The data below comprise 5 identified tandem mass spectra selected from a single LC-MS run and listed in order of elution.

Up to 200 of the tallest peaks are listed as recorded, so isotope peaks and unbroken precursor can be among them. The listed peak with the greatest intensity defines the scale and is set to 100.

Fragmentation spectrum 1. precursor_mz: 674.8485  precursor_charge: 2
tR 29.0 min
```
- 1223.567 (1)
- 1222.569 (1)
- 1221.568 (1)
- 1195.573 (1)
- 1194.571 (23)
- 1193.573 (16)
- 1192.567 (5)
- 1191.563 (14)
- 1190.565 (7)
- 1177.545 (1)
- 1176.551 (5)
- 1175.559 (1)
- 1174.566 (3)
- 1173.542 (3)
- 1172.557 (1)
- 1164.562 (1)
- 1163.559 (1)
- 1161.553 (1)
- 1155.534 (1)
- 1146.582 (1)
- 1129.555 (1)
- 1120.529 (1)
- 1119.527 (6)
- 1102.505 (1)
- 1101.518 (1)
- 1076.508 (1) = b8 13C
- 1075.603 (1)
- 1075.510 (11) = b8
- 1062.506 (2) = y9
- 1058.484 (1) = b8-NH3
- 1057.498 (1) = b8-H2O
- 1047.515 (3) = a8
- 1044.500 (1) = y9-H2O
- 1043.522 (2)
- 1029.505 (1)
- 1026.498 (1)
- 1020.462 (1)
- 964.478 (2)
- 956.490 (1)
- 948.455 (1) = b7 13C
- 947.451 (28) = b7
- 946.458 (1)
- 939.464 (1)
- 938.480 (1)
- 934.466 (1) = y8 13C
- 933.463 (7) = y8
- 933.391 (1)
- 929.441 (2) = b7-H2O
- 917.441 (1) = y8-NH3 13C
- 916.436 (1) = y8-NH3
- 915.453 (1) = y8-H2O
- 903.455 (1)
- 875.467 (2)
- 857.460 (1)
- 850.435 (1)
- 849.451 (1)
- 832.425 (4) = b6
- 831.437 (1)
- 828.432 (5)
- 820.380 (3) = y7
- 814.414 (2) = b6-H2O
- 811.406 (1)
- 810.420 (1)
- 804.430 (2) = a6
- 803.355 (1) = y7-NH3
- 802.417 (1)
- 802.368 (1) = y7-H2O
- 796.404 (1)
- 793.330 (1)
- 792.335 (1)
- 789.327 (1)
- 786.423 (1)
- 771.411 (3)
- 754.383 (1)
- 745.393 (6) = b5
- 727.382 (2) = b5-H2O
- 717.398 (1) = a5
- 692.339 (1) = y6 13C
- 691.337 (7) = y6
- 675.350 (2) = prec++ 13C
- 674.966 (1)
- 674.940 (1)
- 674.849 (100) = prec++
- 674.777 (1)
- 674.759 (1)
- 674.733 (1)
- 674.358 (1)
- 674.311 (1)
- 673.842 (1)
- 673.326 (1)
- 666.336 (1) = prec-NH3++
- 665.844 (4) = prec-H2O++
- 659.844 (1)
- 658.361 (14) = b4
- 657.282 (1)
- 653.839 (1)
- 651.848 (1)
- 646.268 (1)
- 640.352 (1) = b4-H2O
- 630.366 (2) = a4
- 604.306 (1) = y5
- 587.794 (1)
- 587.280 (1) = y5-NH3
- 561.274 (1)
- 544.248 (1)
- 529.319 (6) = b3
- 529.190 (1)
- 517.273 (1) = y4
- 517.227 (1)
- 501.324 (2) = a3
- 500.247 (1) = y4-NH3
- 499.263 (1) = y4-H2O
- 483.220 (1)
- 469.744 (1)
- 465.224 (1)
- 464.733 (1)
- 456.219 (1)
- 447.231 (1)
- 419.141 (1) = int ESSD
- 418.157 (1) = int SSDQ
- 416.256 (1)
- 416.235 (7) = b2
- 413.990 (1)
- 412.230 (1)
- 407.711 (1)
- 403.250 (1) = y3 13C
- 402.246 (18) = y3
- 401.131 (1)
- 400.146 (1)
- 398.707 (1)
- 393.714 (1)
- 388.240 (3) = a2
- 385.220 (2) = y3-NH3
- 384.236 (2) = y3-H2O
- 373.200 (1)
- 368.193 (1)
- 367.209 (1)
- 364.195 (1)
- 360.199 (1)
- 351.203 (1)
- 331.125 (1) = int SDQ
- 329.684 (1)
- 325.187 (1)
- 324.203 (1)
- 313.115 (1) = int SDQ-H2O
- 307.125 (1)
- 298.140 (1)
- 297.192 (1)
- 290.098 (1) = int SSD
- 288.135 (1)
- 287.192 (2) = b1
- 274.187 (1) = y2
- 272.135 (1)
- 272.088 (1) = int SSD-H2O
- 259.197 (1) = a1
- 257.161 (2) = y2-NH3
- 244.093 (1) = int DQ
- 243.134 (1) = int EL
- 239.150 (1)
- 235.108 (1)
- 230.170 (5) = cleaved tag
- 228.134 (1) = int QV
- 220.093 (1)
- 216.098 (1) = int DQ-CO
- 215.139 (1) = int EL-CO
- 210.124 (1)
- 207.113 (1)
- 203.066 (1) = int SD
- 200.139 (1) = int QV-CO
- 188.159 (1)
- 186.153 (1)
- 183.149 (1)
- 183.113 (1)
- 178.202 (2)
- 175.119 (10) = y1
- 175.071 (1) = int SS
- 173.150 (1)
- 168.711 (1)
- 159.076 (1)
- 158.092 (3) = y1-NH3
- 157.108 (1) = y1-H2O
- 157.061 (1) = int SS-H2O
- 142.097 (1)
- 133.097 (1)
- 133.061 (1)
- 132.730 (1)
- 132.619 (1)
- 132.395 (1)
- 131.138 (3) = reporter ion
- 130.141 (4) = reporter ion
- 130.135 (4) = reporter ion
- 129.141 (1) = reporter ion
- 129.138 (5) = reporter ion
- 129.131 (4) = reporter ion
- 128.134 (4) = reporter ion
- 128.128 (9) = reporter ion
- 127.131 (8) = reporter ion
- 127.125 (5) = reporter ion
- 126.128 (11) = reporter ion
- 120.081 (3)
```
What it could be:
* [TMT6plex]-GELESSDQVR, 99%
Mods: a TMT 6/10/11-plex tag on the N-terminus; Explained intensity: 70%; Backbone bonds with an ion: 9 of 9; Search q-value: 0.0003; Organism: Mus musculus; Neutral mass: 1347.682 Da

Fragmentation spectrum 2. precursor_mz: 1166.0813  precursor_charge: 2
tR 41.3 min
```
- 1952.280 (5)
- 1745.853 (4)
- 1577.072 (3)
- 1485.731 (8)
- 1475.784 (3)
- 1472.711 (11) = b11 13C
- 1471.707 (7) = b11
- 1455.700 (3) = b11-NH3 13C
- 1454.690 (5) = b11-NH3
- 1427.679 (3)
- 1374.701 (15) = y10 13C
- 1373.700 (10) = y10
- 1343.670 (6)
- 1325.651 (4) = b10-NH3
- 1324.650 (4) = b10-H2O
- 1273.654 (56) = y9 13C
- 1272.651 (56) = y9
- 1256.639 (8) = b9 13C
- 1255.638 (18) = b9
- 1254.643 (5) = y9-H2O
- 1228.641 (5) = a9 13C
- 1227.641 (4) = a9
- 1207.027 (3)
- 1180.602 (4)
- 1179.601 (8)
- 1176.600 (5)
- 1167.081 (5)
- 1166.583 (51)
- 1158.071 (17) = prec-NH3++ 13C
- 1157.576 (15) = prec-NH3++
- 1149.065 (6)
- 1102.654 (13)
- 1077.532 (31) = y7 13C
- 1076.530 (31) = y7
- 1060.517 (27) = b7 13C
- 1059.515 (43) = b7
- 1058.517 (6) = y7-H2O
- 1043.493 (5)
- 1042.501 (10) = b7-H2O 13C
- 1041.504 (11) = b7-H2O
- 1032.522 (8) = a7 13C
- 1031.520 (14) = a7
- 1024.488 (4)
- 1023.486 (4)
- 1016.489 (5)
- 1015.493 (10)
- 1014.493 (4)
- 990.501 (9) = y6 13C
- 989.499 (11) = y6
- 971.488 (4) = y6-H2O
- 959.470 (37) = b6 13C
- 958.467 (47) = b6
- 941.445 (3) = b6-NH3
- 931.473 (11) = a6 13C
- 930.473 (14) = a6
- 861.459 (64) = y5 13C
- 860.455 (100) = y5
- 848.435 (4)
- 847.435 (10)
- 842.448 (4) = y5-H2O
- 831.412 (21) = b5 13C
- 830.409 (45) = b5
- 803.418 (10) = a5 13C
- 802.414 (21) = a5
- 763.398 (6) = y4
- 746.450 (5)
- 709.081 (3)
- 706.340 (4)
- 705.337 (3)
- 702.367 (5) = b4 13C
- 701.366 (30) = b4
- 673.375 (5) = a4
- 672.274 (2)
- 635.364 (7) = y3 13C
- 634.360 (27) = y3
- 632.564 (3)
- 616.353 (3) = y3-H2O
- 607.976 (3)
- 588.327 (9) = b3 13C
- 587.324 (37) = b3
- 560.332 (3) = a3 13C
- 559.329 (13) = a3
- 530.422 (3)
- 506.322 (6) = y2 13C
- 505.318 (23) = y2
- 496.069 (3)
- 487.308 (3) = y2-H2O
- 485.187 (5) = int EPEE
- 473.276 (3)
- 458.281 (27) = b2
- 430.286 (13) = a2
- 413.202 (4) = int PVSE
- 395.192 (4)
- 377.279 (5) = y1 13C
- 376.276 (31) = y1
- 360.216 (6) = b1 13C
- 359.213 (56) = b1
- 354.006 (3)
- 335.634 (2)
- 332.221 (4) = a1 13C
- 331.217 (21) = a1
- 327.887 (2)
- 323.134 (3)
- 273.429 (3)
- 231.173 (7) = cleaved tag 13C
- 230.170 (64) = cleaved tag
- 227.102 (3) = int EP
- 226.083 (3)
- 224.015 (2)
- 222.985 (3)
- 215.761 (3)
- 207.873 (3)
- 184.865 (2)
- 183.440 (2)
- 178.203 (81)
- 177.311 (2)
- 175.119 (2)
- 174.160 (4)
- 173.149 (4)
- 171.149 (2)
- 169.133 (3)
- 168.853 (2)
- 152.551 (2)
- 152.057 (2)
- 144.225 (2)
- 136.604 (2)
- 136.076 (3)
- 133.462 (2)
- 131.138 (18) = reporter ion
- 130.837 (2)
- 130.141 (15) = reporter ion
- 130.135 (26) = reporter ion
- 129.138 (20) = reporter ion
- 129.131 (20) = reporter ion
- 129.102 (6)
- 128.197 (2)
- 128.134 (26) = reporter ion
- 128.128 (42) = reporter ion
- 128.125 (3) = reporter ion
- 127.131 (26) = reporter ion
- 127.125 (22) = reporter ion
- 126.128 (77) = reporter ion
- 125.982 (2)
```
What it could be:
* [TMT6plex]-EVENEQTPVSEPEEEK[TMT6plex], 99%
Mods: a TMT 6/10/11-plex tag on the N-terminus and a TMT 6/10/11-plex tag on K16; Explained intensity: 81%; Backbone bonds with an ion: 14 of 15; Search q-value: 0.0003; Organism: Mus musculus; Neutral mass: 2330.148 Da

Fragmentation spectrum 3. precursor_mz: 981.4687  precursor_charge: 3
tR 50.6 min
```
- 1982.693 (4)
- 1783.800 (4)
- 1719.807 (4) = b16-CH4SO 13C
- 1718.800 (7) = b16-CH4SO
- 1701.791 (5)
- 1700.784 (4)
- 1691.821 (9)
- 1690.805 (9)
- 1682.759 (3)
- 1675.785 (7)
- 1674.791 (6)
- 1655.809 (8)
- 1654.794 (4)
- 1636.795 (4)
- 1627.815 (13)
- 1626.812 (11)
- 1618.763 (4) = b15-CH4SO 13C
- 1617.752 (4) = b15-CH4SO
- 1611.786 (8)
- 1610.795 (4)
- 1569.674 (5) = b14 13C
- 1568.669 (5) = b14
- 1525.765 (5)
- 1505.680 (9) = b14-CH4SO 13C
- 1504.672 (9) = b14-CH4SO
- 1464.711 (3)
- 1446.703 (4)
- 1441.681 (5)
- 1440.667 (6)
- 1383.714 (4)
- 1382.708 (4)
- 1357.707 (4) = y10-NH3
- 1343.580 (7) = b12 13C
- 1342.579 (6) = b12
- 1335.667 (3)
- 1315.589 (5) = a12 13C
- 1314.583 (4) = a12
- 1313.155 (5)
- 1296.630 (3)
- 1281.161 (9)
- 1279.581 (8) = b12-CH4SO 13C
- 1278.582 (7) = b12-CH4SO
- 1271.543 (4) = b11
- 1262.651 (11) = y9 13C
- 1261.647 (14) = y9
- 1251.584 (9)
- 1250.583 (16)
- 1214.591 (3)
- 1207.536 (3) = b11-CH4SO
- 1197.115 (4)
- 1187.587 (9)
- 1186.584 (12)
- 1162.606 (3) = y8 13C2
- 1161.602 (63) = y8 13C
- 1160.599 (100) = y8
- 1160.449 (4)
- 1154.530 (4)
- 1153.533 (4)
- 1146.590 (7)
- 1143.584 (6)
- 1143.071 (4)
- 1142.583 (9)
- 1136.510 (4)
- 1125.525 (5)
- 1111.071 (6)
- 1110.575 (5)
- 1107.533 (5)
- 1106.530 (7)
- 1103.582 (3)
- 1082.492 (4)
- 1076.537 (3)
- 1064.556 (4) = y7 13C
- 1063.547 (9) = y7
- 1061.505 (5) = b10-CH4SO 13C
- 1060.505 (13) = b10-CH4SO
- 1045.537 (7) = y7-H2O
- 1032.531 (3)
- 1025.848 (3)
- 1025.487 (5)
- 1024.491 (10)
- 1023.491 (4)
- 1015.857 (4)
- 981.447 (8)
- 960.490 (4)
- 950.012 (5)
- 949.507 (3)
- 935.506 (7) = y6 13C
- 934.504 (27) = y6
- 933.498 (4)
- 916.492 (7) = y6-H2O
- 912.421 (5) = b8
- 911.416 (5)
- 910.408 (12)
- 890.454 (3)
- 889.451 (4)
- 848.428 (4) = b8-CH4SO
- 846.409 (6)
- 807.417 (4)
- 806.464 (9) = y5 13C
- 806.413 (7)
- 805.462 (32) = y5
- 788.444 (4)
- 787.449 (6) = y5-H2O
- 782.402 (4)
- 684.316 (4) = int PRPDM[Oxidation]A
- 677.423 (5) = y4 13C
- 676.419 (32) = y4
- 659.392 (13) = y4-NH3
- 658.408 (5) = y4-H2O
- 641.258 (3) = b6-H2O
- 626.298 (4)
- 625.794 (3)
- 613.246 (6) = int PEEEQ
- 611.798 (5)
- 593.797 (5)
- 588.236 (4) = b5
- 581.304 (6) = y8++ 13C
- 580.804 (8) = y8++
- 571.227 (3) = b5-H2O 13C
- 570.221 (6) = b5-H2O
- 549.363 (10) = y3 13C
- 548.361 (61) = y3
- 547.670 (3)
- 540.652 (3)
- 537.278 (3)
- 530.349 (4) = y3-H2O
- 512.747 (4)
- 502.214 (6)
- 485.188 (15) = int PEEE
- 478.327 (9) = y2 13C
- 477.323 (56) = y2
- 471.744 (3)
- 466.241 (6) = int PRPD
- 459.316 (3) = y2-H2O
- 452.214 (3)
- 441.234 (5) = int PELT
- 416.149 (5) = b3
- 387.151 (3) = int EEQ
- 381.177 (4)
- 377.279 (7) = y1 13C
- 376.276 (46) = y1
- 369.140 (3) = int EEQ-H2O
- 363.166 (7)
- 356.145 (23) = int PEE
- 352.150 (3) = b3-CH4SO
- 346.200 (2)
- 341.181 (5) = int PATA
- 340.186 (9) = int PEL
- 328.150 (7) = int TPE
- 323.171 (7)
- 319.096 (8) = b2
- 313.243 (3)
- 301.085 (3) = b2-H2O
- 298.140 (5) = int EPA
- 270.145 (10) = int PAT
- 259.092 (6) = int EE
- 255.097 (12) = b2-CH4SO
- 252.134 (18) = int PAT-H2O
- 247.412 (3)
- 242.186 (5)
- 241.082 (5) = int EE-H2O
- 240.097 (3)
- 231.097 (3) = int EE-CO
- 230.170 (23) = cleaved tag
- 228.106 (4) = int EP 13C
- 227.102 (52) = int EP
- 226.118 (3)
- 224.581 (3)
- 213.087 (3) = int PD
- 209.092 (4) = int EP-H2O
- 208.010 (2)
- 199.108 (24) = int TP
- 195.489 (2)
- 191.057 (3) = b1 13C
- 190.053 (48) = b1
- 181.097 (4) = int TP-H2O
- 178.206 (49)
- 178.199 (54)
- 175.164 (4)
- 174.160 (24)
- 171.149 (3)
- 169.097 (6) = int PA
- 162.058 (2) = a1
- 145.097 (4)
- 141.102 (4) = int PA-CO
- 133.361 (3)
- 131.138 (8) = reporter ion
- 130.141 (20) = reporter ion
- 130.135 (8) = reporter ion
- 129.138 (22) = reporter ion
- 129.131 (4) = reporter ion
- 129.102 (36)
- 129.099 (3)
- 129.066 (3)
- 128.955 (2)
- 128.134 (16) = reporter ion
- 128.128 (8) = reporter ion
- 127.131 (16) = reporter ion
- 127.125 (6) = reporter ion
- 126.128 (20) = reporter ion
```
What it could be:
* [Acetyl]-M[Oxidation]EPATAPRPDM[Oxidation]APELTPEEEQATK[TMT6plex], 99%
Mods: acetylation on the N-terminus, oxidation on M1, oxidation on M11 and a TMT 6/10/11-plex tag on K24; Explained intensity: 64%; Backbone bonds with an ion: 17 of 23; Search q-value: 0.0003; Organism: Mus musculus; Neutral mass: 2941.384 Da

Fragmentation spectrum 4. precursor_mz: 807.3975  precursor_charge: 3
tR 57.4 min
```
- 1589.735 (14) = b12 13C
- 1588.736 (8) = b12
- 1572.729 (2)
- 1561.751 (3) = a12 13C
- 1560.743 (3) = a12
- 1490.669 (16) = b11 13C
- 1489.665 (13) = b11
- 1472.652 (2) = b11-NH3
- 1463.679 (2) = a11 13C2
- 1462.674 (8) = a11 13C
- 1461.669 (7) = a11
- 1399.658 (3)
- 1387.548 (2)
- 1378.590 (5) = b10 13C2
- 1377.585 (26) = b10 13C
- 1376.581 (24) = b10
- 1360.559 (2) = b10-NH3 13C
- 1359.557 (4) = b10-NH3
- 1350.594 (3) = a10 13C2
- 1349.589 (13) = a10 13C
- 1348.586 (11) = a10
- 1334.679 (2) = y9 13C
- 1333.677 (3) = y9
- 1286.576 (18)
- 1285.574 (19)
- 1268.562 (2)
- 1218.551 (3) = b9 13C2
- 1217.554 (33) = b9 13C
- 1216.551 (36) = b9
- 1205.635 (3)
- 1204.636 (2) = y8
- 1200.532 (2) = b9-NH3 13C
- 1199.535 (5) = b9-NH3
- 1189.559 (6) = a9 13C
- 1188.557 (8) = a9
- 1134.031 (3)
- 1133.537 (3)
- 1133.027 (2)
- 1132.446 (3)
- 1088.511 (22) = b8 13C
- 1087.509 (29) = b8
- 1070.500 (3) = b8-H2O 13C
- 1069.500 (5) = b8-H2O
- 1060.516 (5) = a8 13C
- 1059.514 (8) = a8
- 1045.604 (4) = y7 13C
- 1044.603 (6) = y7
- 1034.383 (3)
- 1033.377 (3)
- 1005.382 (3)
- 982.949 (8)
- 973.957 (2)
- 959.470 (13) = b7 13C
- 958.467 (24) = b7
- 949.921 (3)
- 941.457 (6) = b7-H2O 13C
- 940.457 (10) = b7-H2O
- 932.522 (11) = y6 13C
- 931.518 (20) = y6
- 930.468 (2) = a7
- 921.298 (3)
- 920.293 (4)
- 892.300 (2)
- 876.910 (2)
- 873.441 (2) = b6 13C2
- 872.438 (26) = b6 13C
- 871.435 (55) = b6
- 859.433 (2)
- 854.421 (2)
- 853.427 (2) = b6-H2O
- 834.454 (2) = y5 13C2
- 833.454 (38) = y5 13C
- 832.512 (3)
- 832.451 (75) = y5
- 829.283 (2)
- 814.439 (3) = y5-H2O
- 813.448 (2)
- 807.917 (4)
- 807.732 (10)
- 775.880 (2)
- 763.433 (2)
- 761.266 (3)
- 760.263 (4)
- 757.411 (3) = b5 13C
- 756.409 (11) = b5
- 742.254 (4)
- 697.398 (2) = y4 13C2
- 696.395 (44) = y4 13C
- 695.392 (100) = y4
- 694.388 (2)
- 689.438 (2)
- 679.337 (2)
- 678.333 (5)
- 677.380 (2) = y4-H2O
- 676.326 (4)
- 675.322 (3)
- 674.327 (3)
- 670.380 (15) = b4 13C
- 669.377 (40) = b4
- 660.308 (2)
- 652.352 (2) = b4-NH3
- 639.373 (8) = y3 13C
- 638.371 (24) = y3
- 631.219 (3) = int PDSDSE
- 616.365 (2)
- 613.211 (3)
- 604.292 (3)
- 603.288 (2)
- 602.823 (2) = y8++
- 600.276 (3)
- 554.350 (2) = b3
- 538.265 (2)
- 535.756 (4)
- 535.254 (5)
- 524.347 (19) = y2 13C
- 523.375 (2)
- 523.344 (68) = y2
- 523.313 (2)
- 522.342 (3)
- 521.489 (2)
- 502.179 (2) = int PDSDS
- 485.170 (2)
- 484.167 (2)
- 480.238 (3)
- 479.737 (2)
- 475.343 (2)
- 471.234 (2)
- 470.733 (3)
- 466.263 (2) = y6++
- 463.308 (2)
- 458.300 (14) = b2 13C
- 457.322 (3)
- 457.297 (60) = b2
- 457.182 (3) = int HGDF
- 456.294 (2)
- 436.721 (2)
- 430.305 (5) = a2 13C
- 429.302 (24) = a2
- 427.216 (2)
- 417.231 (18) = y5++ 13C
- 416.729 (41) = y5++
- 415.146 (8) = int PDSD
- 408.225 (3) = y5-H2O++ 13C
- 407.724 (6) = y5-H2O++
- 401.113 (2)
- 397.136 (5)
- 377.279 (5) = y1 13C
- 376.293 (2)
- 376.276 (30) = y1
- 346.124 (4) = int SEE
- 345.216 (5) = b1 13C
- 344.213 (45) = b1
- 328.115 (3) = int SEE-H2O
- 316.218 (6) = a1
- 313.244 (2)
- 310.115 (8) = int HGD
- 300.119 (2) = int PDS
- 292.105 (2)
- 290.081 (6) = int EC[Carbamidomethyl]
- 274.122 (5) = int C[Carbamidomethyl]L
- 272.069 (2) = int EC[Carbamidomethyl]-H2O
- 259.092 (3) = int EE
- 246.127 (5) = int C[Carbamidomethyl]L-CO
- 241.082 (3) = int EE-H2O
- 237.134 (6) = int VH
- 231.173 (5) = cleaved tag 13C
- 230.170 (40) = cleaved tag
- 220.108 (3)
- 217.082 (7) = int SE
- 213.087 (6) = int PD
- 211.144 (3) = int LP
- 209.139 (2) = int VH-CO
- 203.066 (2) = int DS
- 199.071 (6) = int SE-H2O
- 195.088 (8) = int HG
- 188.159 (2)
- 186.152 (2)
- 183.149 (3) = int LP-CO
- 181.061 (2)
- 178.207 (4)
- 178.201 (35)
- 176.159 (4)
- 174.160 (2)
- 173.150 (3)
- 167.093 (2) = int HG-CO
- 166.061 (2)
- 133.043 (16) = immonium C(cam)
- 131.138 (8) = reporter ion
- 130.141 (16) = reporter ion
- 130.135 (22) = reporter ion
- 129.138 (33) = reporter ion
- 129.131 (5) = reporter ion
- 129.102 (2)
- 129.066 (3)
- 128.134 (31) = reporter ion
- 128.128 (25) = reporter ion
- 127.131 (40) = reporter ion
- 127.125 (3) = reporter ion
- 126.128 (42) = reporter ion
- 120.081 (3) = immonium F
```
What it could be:
* [TMT6plex]-NLPDSDSEEC[Carbamidomethyl]LVHGDFK[TMT6plex], 99%
Mods: a TMT 6/10/11-plex tag on the N-terminus, carbamidomethylation on C10 and a TMT 6/10/11-plex tag on K17; Explained intensity: 85%; Backbone bonds with an ion: 16 of 16; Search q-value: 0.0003; Organism: Mus musculus; Neutral mass: 2419.171 Da

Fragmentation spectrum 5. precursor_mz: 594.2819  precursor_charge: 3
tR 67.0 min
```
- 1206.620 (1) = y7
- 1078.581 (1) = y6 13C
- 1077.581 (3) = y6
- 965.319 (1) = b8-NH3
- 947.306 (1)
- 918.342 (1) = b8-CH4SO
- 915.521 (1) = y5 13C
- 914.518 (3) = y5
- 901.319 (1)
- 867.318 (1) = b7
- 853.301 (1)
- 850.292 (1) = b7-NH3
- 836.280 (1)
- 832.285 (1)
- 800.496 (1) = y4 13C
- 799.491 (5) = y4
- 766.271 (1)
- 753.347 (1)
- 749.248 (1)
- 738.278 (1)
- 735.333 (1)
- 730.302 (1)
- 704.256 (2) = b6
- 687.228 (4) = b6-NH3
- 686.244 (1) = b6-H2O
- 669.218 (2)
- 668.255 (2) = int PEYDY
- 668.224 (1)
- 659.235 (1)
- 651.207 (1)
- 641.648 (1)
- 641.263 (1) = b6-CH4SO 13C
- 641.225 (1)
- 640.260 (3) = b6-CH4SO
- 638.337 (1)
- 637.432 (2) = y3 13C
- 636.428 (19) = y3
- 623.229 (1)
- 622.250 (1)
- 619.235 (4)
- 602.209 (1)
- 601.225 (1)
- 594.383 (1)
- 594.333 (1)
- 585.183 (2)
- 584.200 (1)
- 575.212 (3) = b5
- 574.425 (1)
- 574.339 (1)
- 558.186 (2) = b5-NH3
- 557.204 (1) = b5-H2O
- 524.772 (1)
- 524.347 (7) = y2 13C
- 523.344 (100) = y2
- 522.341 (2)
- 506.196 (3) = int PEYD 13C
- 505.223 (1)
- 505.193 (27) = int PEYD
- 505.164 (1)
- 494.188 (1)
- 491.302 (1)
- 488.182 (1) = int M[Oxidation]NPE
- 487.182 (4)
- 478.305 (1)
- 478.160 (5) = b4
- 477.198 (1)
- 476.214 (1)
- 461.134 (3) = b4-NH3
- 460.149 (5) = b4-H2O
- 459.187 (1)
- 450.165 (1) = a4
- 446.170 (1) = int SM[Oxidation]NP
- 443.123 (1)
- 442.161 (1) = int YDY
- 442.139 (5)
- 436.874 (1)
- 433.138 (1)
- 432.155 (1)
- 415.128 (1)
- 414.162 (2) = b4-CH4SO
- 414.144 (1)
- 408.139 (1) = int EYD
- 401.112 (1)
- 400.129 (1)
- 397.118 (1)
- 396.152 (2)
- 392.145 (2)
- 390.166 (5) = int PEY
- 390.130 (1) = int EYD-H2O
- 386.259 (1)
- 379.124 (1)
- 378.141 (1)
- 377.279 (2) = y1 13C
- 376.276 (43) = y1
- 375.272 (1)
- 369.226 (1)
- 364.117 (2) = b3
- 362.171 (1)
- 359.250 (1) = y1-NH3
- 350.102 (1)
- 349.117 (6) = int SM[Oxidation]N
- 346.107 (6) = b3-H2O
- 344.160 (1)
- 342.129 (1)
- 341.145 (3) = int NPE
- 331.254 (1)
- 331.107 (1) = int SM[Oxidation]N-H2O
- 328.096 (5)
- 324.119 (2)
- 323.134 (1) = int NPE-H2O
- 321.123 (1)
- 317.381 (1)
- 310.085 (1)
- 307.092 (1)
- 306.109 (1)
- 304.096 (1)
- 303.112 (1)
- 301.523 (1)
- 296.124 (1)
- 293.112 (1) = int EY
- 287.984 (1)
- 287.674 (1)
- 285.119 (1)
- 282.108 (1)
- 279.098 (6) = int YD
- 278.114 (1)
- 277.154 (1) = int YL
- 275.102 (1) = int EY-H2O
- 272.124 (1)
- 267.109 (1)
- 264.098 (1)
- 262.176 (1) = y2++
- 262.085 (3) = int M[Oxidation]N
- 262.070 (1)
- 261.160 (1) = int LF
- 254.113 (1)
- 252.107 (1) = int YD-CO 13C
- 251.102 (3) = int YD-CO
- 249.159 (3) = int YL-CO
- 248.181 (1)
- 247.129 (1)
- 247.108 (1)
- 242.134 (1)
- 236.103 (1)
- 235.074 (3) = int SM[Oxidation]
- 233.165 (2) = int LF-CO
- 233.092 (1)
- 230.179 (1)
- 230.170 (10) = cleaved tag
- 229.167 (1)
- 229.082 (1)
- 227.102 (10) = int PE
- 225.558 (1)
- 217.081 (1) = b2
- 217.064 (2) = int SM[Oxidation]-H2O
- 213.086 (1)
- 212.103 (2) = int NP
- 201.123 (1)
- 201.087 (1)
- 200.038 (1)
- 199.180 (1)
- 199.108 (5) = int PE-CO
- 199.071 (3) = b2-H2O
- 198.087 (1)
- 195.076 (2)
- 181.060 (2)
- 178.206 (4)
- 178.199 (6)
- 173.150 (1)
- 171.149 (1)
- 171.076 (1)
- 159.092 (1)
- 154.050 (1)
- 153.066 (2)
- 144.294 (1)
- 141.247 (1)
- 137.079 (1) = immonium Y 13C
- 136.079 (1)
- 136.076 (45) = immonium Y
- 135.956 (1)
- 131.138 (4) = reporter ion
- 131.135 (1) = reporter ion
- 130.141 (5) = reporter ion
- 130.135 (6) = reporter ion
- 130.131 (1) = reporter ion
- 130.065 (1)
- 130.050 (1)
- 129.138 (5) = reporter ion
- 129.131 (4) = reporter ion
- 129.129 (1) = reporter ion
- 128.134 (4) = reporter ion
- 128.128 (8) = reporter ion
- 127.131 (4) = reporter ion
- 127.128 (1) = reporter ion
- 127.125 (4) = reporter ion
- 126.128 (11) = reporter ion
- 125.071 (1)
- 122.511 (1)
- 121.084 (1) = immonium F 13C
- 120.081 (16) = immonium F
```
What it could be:
* [Acetyl]-SSM[Oxidation]NPEYDYLFK[TMT6plex], 99%
Mods: acetylation on the N-terminus, oxidation on M3 and a TMT 6/10/11-plex tag on K12; Explained intensity: 79%; Backbone bonds with an ion: 10 of 11; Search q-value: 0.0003; Organism: Mus musculus; Neutral mass: 1779.824 Da

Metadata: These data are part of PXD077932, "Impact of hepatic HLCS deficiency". organism=Mus musculus. Liver lysed in 8 M urea/TEAB, digested with LysC and trypsin, TMT 10-plex labelled, basic pH reverse-phase fractionation into 24 fractions, each run 2 h on Easy nLC 1200 with Orbitrap Fusion Lumos, HCD MS2. Recorded for this sample: run type: fraction series; material: liver; genotype: Hlcs floxed; time: 24 h fasted; tmt mix: eGFP-injected control and iCre-injected Hlcs liver knockout; fraction: 18. Peptides were generated by digestion with trypsin. Measured on Orbitrap Fusion Lumos (HCD).